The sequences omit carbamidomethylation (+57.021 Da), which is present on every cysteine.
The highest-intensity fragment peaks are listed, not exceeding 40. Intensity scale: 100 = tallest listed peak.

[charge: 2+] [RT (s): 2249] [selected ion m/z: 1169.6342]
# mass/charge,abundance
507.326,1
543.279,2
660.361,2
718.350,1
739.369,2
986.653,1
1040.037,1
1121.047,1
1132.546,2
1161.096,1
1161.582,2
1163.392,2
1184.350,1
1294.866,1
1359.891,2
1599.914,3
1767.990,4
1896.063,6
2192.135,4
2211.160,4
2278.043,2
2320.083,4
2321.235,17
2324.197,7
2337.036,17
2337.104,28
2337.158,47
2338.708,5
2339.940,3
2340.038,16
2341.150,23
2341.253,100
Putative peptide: DIVDGAPAPIKTGISKDEAEALK, strong
Mods: none
Formula: C102H172N26O36
Theoretical neutral mass: 2337.2428 Da
Precursor error: +4.7 ppm
Order taken from the database: D1-D4, G5-A6, P7-A8, P9-D17, E18-A21
Assigned peaks:
- y19, 1896.063
- y17, 1767.990
- b22, 2192.135
- y15, 1599.914
- b8, 739.369
- y6, 660.361
- b21++, 1040.037

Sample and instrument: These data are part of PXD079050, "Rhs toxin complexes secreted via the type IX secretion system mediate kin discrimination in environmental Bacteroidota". Species of origin: Chryseobacterium nematophagum. Sample details: material: culture supernatant (secreted proteins); time: overnight culture; extract: TCA precipitation. The proteins were cleaved with trypsin. The peptides were measured on timsTOF HT.